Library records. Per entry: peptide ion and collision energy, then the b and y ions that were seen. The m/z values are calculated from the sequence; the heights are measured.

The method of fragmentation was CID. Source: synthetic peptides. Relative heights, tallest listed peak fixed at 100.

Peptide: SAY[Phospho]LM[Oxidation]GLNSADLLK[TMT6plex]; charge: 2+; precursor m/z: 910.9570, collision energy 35
376.28 100 y1
402.11 19 b3
489.36 42 y2
495.30 1 y7++
515.19 14 b4
551.84 2 y8++
580.35 1 y9++
602.44 41 y3
653.87 5 y10++
662.23 23 b5
710.41 20 y11++
717.47 39 y4
719.25 10 b6
788.51 27 y5
831.92 32 y12++
832.33 59 b7
867.44 19 y13++
875.54 63 y6
946.37 16 b8
989.58 81 y7
1033.41 8 b9
1102.67 12 y8
1104.44 12 b10
1159.69 60 y9
1219.47 18 b11
1306.72 26 y10
1332.55 11 b12
1419.81 8 y11
1445.64 28 b13
1662.84 2 y12

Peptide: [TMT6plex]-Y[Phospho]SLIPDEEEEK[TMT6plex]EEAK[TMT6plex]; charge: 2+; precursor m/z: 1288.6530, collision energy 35
376.28 8 y1
447.31 7 y2
473.20 8 b1
560.23 13 b2
576.36 9 y3
673.32 30 b3
705.40 6 y4
725.40 1 y8++
786.40 72 b4
789.92 2 y9++
847.43 3 y10++
883.45 3 b5
895.96 16 y11++
952.50 9 y12++
998.48 51 b6
1009.04 11 y13++
1052.56 13 y14++
1062.66 22 y5
1065.50 4 b13++
1101.02 9 b14++
1127.52 11 b7
1191.70 31 y6
1256.56 33 b8
1320.74 11 y7
1385.61 7 b9
1449.78 8 y8
1514.65 9 b10
1578.83 50 y9
1693.85 4 y10
1790.91 100 y11
1871.91 2 b11
1903.99 7 y12

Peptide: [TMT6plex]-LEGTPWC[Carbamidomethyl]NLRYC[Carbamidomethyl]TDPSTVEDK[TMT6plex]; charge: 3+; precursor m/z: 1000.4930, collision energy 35
343.25 16 b1
376.28 77 y1
472.30 31 b2
491.30 19 y2
502.78 2 y7++
529.32 19 b3
560.29 1 y8++
620.35 21 y3
630.37 46 b4
690.83 3 y10++
719.41 11 y4
727.42 2 b5
728.88 24 b10++
772.36 3 y11++
810.41 7 b11++
820.46 13 y5
850.41 12 y12++
890.43 15 b12++
906.95 11 y13++
907.49 12 y6
913.50 17 b6
940.95 18 b13++
963.98 16 y14++
1004.55 97 y7
1043.99 2 y15++
1046.99 3 b15++
1073.53 8 b7
1090.51 5 b16++
1119.57 9 y8
1137.03 2 y16++
1141.03 7 b17++
1185.56 47 y17++
1187.57 14 b8
1190.57 8 b18++
1220.62 4 y9
1236.08 6 y18++
1255.09 20 b19++
1264.59 30 y19++
1300.66 10 b9
1312.60 100 b20++
1329.11 20 y20++
1380.65 5 y10
1456.76 2 b10
1543.71 5 y11
1619.82 1 b11
1779.85 1 b12
1880.90 1 b13
1995.93 13 b14

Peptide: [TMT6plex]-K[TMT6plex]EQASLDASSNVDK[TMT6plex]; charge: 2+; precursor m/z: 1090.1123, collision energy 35
376.28 35 y1
491.30 7 y2
587.43 10 b1
590.37 3 y3
615.86 4 b7++
651.38 2 b8++
704.41 4 y4
716.47 13 b2
791.45 7 y5
795.43 5 b11++
844.53 10 b3
878.48 9 y6
902.48 12 b13++
915.57 13 b4
949.52 75 y7
1002.60 12 b5
1064.54 12 y8
1115.68 6 b6
1177.63 4 y9
1230.71 100 b7
1264.66 12 y10
1301.75 9 b8
1335.70 6 y11
1388.78 5 b9
1463.75 6 y12
1475.81 3 b10
1589.85 5 b11
1592.80 7 y13
1688.92 6 b12
1803.95 51 b13

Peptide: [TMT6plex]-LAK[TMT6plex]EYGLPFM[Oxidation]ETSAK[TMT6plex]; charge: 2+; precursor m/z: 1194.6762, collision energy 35
343.25 1 b1
376.28 13 y1
414.29 3 b2
447.31 7 y2
534.34 10 y3
617.38 2 b7++
635.39 19 y4
739.44 4 b9++
744.88 1 y11++
764.44 7 y5
771.55 18 b3
877.48 2 b11++
900.59 40 b4
911.47 4 y6
928.01 2 b12++
971.52 3 b13++
1007.04 2 b14++
1023.55 12 y14++
1058.54 2 y7
1063.66 32 b5
1120.68 27 b6
1155.59 52 y8
1233.76 100 b7
1268.68 6 y9
1325.70 17 y10
1330.81 2 b8
1477.88 12 b9
1488.76 18 y11
1617.80 10 y12
1624.92 3 b10
1753.96 10 b11
1855.01 4 b12
1942.04 4 b13
1975.06 3 y13

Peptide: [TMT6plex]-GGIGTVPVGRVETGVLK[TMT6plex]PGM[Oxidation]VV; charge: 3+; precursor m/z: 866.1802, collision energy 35
287.19 2 b1
344.21 6 b2
457.30 11 b3
514.32 6 b4
518.26 13 y5
562.34 16 b10++
611.88 4 b11++
615.37 12 b5
676.40 29 b12++
687.90 4 y11++
714.43 35 b6
726.92 7 b13++
755.43 8 b14++
804.97 35 b15++
811.49 46 b7
875.52 5 y6
910.56 32 b8
942.05 18 y16++
967.58 2 b9
988.61 7 y7
991.59 6 y17++
1040.14 100 b17++
1042.11 5 y18++
1070.62 16 y19++
1087.67 1 y8
1117.18 2 b19++
1123.68 6 b10
1127.16 4 y20++
1144.70 4 y9
1155.67 5 y21++
1190.69 5 b20++
1222.75 5 b11
1245.74 8 y10
1351.79 1 b12
1374.79 4 y11
1473.85 2 y12
1608.93 1 b15
1722.01 2 b16

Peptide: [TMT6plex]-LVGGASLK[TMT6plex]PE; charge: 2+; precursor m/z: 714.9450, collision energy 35
343.25 14 b1
442.32 11 b2
499.34 4 b3
556.37 3 b4
592.89 100 b8++
602.37 5 y3
627.40 7 b5
641.42 4 b9++
802.49 5 y5
827.52 5 b7
873.52 2 y6
930.55 4 y7
987.57 18 y8
1086.64 14 y9
1184.78 2 b8

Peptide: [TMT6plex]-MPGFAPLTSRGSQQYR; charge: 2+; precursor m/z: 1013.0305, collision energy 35
338.18 2 y2
361.21 52 b1
458.26 1 b2
466.24 3 y3
515.28 8 b3
594.30 4 y4
644.36 3 b10++
646.84 6 y11++
662.35 32 b4
681.33 8 y5
682.36 7 y12++
716.38 2 b12++
733.39 44 b5
738.35 28 y6
755.89 4 y13++
780.41 4 b13++
784.40 2 y14++
830.44 6 b6
832.93 100 y15++
844.44 11 b14++
894.45 4 y7
925.97 32 b15++
943.53 11 b7
981.49 26 y8
1044.57 6 b8
1082.53 3 y9
1131.61 3 b9
1287.71 14 b10
1292.67 15 y11
1344.73 2 b11
1363.71 8 y12
1431.76 3 b12
1510.78 4 y13
1559.82 3 b13
1664.85 16 y15
1687.88 3 b14
1850.94 18 b15

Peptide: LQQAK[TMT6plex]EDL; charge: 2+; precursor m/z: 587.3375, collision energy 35
242.15 29 b2
247.13 2 y2
367.22 1 y4++
370.21 13 b3
376.17 6 y3
399.76 11 b5++
441.25 11 b4
464.28 23 b6++
466.77 44 y6++
521.79 100 b7++
530.80 31 y7++
733.43 24 y4
798.50 22 b5
804.47 37 y5
927.55 2 b6
932.53 68 y6

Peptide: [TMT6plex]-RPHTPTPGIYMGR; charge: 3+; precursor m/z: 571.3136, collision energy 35
175.12 9 y1
310.70 13 b3++
361.22 9 b4++
363.18 4 y3
386.27 13 b1
397.20 48 y7++
447.73 4 y8++
460.27 26 b6++
483.32 4 b2
496.26 9 y9++
526.24 22 y4
537.31 17 b8++
546.78 13 y10++
593.85 39 b9++
620.38 9 b3
639.33 13 y5
675.38 83 b10++
696.35 26 y6
721.43 9 b4
740.90 35 b11++
769.41 48 b12++
793.40 100 y7
894.45 9 y8
919.53 4 b6
991.50 43 y9

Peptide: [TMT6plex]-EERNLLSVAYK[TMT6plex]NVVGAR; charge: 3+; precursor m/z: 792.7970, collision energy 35
303.18 8 y3
322.68 4 b3++
359.21 10 b1
379.70 6 b4++
402.25 6 y4
486.81 6 y7++
488.26 8 b2
501.31 8 y5
536.30 16 b7++
568.34 22 y8++
585.84 12 b8++
603.86 20 y9++
615.36 16 y6
621.36 28 b9++
644.36 12 b3
653.40 8 y10++
696.91 18 y11++
702.89 2 b10++
753.45 18 y12++
758.40 6 b4
810.00 22 y13++
867.02 32 y14++
871.48 6 b5
881.52 20 b11++
938.54 32 b12++
945.07 12 y15++
972.62 10 y7
984.57 14 b6
988.07 34 b13++
1009.59 44 y16++
1037.61 30 b14++
1066.12 46 b15++
1071.60 10 b7
1101.64 100 b16++
1135.68 14 y8
1170.67 6 b8
1206.72 12 y9
1241.71 10 b9
1305.78 2 y10
1392.82 4 y11
1404.77 2 b10

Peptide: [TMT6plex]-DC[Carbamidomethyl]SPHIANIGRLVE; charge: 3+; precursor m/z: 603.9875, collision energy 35
247.13 3 y2
345.20 12 b1
400.73 9 y7++
413.69 100 b5++
436.25 4 y8++
470.23 41 b6++
492.80 1 y9++
505.23 31 b2
505.75 20 b7++
516.31 11 y4
561.32 19 y10++
562.77 33 b8++
573.34 28 y5
592.26 35 b3
619.31 19 b9++
647.82 3 b10++
653.37 1 y12++
686.42 13 y6
689.31 7 b4
725.87 5 b11++
733.38 7 y13++
782.42 28 b12++
800.46 40 y7
826.37 19 b5
831.95 31 b13++
871.50 60 y8
984.58 23 y9
1121.64 1 y10

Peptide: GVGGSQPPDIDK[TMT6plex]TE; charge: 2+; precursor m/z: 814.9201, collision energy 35
358.17 1 b5
486.23 9 b6
523.78 1 y7++
572.31 50 y8++
583.28 4 b7
606.37 8 y3
636.34 4 y9++
679.85 1 y10++
680.34 1 b8
690.87 6 b12++
708.36 4 y11++
721.39 46 y4
736.88 15 y12++
741.39 16 b13++
786.41 2 y13++
795.36 5 b9
834.48 5 y5
908.45 3 b10
949.50 3 y6
1023.47 3 b11
1046.56 11 y7
1143.61 100 y8
1472.74 2 y12

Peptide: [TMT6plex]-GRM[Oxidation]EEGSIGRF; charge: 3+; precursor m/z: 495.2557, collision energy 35
360.19 5 b4++
379.21 5 y3
424.71 100 b5++
636.35 11 y6